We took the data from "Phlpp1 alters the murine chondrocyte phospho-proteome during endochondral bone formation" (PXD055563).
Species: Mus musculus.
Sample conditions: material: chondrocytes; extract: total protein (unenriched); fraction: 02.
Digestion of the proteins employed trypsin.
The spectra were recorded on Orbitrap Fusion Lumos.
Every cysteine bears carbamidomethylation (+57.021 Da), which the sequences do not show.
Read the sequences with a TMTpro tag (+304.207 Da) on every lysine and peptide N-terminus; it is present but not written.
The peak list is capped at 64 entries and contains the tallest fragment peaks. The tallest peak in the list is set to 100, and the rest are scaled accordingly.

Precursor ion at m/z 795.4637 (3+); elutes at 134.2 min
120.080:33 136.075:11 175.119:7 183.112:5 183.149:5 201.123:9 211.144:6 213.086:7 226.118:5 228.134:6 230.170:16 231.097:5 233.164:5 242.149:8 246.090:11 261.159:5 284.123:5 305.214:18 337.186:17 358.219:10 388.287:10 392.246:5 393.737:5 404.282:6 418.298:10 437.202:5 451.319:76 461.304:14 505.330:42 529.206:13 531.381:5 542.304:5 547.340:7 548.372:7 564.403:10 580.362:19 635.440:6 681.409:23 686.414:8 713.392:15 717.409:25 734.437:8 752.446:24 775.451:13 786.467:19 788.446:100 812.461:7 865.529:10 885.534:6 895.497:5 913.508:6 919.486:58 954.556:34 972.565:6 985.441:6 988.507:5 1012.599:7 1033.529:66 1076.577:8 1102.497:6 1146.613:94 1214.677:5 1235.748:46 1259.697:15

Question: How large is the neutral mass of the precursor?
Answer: Subtract 1.00728 from the m/z and multiply the result by 3: 2383.369 Da.

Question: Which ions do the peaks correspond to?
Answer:
m/z 120.080: Imm-F
m/z 183.149: int IP-CO
m/z 211.144: int IP
m/z 213.086: int PD
m/z 228.134: int NL
m/z 231.097: int TE
m/z 233.164: int LF-CO
m/z 246.090: int MN
m/z 261.159: int LF
m/z 284.123: int PDA
m/z 305.214: intact tag
m/z 392.246: b1
m/z 451.319: y1
m/z 505.330: b2
m/z 529.206: int PDAMN
m/z 580.362: y2
m/z 681.409: y3
m/z 717.409: b4
m/z 734.437: y4-H2O
m/z 752.446: y4
m/z 788.446: b5
m/z 865.529: y5
m/z 919.486: b6
m/z 1012.599: y6
m/z 1033.529: b7
m/z 1146.613: b8
m/z 1259.697: b9

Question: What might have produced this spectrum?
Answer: SIPDAMNLILFLATEK, probability 99%

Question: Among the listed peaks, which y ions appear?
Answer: y1, y2, y3, y4, y5 and y6.

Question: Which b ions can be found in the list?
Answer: b1, b2, b4, b5, b6, b7, b8 and b9.

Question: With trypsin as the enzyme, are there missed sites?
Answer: Zero missed sites.

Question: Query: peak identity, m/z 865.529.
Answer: At m/z 865.529 the ion is y5, which denotes the last 5 residues (LATEK), charge 1+.